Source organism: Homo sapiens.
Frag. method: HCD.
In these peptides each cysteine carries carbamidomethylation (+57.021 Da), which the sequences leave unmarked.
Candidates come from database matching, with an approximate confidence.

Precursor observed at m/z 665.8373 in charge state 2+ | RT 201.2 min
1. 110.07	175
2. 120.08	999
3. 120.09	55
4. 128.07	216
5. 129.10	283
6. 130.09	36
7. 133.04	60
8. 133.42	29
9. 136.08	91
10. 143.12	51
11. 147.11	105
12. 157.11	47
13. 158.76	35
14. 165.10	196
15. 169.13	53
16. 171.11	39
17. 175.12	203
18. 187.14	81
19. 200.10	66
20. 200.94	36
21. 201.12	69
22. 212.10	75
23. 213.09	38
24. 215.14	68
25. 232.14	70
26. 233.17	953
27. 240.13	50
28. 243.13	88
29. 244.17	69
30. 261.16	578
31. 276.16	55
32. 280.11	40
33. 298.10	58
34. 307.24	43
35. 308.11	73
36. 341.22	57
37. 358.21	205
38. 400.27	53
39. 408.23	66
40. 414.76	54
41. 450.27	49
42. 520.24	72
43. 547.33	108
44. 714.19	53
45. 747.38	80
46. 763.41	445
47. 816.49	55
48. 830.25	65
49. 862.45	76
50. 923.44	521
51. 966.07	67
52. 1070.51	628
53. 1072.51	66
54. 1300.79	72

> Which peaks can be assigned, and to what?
{"120.08": "imm F", "233.17": "a2", "1070.51": "y8", "261.16": "b2", "923.44": "y7", "763.41": "y6", "129.10": "y1-H2O", "547.33": "y4", "147.11": "y1", "308.11": "internal-FC", "244.17": "y2", "408.23": "b3", "133.04": "imm C(cam)", "400.27": "y3", "280.11": "internal-FC-CO", "130.09": "y1-NH3"}

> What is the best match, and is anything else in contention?
FLFCSEFRPK (prob. 99%)